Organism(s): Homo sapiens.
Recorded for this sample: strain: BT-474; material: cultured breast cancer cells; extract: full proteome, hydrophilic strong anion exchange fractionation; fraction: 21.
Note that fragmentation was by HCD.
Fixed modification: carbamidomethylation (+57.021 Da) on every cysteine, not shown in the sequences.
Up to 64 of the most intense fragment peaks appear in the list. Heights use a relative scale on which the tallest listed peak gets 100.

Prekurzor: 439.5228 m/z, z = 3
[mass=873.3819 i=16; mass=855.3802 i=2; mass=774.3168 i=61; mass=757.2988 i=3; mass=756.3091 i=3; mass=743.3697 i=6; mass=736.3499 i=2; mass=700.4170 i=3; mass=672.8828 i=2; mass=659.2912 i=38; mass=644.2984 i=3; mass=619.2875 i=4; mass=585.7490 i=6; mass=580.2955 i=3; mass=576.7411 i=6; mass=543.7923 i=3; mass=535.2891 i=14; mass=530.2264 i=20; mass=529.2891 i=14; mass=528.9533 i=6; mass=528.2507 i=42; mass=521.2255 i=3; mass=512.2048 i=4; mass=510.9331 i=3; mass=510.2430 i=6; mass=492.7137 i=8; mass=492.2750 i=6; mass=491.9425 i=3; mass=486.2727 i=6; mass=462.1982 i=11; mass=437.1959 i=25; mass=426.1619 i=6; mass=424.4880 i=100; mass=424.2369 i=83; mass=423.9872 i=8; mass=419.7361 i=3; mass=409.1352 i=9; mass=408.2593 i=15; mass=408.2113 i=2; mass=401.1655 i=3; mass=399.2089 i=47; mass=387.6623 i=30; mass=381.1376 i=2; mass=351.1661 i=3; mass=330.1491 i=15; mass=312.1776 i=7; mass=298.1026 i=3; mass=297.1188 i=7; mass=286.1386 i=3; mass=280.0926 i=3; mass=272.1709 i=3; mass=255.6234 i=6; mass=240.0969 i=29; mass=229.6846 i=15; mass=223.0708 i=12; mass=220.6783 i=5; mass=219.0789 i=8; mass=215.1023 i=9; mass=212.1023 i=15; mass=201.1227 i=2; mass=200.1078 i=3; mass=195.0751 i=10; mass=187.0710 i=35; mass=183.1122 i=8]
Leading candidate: EQGEVDMESHR 0.99
Mods: none | Elemental formula: C51H81N17O22S | Theoretical neutral mass: 1315.5463 Da | Matched intensity: 52% | Bonds covered: 7 of 10 | Protein: CD99 antigen (CD99, P14209) | Taxon: Homo sapiens | Neutral mass: 1315.547 Da | Residues the ladder does not order: E1-Q2, G3-E4, H10-R11
Ions assigned:
int(GE) 187.07
y3++ 200.11
int(VD) 215.10
b2-H2O 240.10
y4-H2O++ 255.62
int(GEV) 286.14
b3-H2O 297.12
b3-NH3 298.10
y2 312.18
y5++ 330.15
y6++ 387.66
y3 399.21
int(GEVD) 401.17
b4-H2O 426.16
y7++ 437.20
y8-H2O++ 492.71
y4-H2O 510.24
y9-H2O++ 521.23
y4 528.25
y9++ 530.23
y10-NH3++ 585.75
y5 659.29
y6-H2O 756.31
y6 774.32
y7-H2O 855.38
y7 873.38